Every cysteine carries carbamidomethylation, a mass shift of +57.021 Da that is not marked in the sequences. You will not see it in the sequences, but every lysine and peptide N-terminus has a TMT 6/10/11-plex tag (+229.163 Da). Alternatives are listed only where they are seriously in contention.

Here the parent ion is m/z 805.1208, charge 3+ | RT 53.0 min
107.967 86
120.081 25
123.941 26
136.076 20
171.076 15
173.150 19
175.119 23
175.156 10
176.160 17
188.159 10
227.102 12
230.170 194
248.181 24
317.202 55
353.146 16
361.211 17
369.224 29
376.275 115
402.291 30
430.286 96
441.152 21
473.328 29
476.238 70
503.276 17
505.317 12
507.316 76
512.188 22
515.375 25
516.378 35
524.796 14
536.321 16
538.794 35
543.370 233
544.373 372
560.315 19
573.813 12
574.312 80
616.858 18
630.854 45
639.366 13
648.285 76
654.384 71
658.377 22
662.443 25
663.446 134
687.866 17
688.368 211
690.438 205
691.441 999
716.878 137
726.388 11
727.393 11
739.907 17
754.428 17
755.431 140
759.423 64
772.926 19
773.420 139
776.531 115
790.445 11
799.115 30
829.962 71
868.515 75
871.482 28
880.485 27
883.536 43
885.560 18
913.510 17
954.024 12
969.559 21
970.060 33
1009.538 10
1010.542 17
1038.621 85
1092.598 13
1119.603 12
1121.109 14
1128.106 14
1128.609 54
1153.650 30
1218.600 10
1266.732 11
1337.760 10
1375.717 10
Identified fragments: {"376.275": "y1", "507.316": "y2", "654.384": "y3", "755.431": "y4", "868.515": "y5", "1038.621": "y7", "1153.650": "y8", "1266.732": "y9", "1337.760": "y10", "883.536": "y12²⁺", "969.559": "y14²⁺", "361.211": "b1", "476.238": "b2", "648.285": "b4", "503.276": "b5²⁺", "538.794": "b6²⁺", "574.312": "b7²⁺", "630.854": "b8²⁺", "1375.717": "b9", "688.368": "b9²⁺", "716.878": "b10²⁺", "773.420": "b11²⁺", "829.962": "b12²⁺", "880.485": "b13²⁺", "954.024": "b14²⁺", "871.482": "b13-H2O²⁺", "1010.542": "b15-H2O²⁺", "799.115": "parent-H2O³⁺", "120.081": "F immonium", "230.170": "tag ion", "970.060": "y14²⁺ iso1"}
Peptide candidates: {"MN[Deamidated]GDKAAIDGIITFMK": 0.99}
PTMs: deamidation on N2 | Intensity explained: 38% | Bonds covered: 14 of 15 | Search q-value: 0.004 | Protein: Triosephosphate isomerase (E2IQA7) | Location: 15-30

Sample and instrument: Biological source: Eriocheir sinensis. The sample: material: androgenic gland. The proteins were cleaved with trypsin. These are HCD spectra acquired on Q Exactive HF.